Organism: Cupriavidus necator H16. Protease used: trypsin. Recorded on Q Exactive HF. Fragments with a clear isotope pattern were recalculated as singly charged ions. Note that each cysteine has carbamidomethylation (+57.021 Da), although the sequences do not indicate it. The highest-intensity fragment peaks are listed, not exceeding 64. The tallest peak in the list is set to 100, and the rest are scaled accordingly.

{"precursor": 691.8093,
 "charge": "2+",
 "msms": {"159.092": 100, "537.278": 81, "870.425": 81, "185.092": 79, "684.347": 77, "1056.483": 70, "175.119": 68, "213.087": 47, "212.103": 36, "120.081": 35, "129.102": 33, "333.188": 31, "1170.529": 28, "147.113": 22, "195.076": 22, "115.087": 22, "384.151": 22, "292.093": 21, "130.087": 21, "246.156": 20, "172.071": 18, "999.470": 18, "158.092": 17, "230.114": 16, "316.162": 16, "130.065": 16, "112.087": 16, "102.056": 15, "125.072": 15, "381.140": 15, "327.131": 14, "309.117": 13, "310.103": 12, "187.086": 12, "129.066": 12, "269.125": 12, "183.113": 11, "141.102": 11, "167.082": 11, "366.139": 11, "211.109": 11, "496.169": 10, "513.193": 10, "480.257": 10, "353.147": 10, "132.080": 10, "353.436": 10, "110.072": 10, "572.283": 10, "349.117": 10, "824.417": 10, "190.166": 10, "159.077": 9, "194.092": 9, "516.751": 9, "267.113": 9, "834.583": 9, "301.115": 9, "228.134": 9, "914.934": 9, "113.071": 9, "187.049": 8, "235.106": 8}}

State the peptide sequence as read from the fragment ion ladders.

Neutral mass 1381.604 Da (precursor m/z 691.8093, 2+).

From a start of water plus a proton (19.018), the y ions read from the C-terminal end:
y1 175.119: +156.101 = R
y2 246.156: +71.037 = A
y3 333.188: +87.032 = S
y4 480.257: +147.069 = F
y5 537.278: +57.021 = G
y6 684.347: +147.069 = F
y7 870.425: +186.078 = W
y8 999.470: +129.045 = E
y9 1056.483: +57.013 = G
y10 1170.529: +114.046 = N
What remains between the final y ion and the whole peptide (MH+)? 212.08 = maybe D + P; order not shown

b series, N-terminal end first, starting from the mass of a proton (1.007):
b2 213.087: +212.080 = maybe D + P; order not shown
b3 327.131: +114.044 = N
b4 384.151: +57.020 = G
b5 513.193: +129.042 = E

So far the sequence reads (212.080 Da)NGEWFGFSAR, with masses in place of the unread parts.

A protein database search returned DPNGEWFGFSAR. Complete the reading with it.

DP accounts for the 212.080 gap (calc. 212.080).
Peptide mass: 1381.605 Da (calculated).

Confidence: 99%
Peaks accounted for: 102.056 is imm(E); 112.087 is imm(R-NH3); 120.081 is imm(F); 158.092 is y1-NH3; 159.077 is internal SA; 159.092 is imm(W); 172.071 is internal NG; 175.119 is y1; 185.092 is a2; 195.076 is b2-H2O; 212.103 is internal PN; 213.087 is b2; 235.106 is internal FS; 246.156 is y2; 269.125 is internal PNG; 301.115 is internal NGE; 309.117 is b3-H2O; 310.103 is b3-NH3; 316.162 is y3-NH3; 327.131 is b3; 333.188 is y3; 366.139 is b4-H2O; 384.151 is b4; 480.257 is y4; 496.169 is b5-NH3; 513.193 is b5; 537.278 is y5; 684.347 is y6; 870.425 is y7; 999.470 is y8; 1056.483 is y9; 1170.529 is y10